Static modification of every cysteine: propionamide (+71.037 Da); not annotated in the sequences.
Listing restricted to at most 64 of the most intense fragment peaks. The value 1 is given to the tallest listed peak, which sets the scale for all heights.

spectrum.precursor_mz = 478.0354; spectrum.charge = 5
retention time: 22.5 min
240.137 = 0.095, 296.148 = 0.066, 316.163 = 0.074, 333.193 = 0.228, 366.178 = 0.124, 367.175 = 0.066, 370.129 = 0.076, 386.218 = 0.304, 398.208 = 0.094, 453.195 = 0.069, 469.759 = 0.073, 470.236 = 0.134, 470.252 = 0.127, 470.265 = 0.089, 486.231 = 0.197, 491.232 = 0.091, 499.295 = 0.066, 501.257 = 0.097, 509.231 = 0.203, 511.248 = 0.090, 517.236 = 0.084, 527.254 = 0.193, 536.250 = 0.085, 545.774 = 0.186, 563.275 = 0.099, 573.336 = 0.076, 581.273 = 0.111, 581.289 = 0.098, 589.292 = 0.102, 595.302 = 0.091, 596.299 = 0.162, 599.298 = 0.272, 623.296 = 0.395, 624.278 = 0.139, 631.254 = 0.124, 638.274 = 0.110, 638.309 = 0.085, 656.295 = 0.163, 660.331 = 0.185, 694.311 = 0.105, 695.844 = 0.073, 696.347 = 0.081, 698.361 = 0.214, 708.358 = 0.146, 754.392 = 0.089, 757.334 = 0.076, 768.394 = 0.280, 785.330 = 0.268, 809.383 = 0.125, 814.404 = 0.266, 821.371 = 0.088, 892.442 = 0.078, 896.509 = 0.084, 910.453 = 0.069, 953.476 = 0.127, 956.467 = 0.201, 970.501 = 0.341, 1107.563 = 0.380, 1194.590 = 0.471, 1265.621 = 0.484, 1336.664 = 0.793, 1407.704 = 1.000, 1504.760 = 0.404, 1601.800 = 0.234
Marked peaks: {"240.137": "internal PAA", "367.175": "internal AASH", "386.218": "y4", "398.208": "b4", "509.231": "b5-H2O", "517.236": "b10-NH3^2+", "527.254": "b5", "545.774": "y10-NH3^2+", "589.292": "y11-NH3^2+", "638.274": "b6-H2O", "656.295": "b6", "660.331": "y13-NH3^2+", "695.844": "y14-NH3^2+", "696.347": "y14-NH3^2+ iso1", "768.394": "y7-NH3", "785.330": "b7", "821.371": "b17-NH3^2+", "953.476": "y9-NH3", "970.501": "y9", "1107.563": "y10", "1194.590": "y11", "1265.621": "y12", "1336.664": "y13", "1407.704": "y14", "1504.760": "y15", "1601.800": "y16"}
Shortlist:
* GPDKEEEPPAAASHGQGWRPGGR (0.99)
Elemental formula: C101H152N34O34; Precursor error: +8.2 ppm; Cleavages seen: 12 of 22; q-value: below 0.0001; Residues the ladder does not order: G1-K4, G15-R19, P20-R23

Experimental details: The specimen is from Homo sapiens. Sample details: material: cerebral cortex; clinical group: chronic traumatic encephalopathy; extract: sarkosyl-insoluble fraction. Enzyme used for proteolysis: trypsin. What were the spectra measured on? timsTOF Pro.